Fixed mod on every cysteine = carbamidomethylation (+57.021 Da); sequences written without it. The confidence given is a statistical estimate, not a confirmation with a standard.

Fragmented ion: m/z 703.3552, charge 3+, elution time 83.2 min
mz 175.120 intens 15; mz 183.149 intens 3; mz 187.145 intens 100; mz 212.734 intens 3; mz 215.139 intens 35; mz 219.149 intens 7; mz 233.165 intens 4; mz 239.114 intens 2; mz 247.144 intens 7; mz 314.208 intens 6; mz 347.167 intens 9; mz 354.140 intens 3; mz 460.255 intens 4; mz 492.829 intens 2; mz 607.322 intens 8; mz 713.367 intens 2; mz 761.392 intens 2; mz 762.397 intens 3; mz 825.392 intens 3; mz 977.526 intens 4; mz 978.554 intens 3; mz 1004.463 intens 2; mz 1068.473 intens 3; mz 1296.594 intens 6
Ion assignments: 175.120 -> y1 | 187.145 -> a2 | 215.139 -> b2 | 219.149 -> VF-CO internal | 239.114 -> TH internal | 247.144 -> VF internal | 314.208 -> b3 | 347.167 -> y3 | 354.140 -> THD internal | 460.255 -> y4 | 607.322 -> y5 | 761.392 -> y7-CH4SO | 825.392 -> y7 | 1068.473 -> y9 | 1296.594 -> y11
Call: TIVFITHDLNEAM[Oxidation]FLGDR
Chance of being right: 99%
Molecular formula: C94H146N24O29S; Calculated mass: 2107.0408 Da; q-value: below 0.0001; Neutral mass: 2107.044 Da; Order taken from the database: T1-I2, F4-H7, D8-L9, N10-E11, A12-M13, G16-D17

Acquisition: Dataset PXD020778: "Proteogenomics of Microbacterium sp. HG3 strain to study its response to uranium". Sampled organism(s): Microbacterium sp. Sample details: strain: HG3. Proteins were subjected to digestion with trypsin. Source instrument: Q Exactive HF.